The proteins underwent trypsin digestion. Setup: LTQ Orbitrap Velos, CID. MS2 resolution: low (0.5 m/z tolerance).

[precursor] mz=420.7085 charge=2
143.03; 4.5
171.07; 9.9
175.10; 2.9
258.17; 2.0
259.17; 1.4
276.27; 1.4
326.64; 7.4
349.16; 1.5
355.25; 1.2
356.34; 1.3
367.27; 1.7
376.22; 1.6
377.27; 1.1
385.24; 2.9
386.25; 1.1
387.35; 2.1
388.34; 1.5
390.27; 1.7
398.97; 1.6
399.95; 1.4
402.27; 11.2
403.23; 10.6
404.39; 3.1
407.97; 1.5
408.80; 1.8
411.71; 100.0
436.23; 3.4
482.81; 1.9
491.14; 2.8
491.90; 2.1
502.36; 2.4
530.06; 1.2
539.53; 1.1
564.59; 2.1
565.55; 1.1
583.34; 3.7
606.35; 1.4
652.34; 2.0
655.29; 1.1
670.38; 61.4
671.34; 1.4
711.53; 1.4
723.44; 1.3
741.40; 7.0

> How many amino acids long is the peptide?
Length: 8 residues.

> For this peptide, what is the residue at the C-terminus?
Lysine (K).

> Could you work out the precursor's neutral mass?
Neutral mass: 839.402 Da; formula: (m/z − 1.00728) × 2.

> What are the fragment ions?
mz,ion
411.71,prec-H2O++
670.38,y(6)
171.07,b(2)
326.64,y(6)-H2O++
741.40,y(7)
143.03,a(2)
583.34,y(5)
436.23,y(4)
387.35,b(4)-H2O
652.34,y(6)-H2O
671.34,y(6) 13C

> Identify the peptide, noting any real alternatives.
VASFSSDK
Confidence: 99%

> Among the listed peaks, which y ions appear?
y4, y5, y6 and y7.

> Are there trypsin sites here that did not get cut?
Zero.

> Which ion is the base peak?
mz=411.71; ion=prec-H2O++; description=the whole peptide after loss of water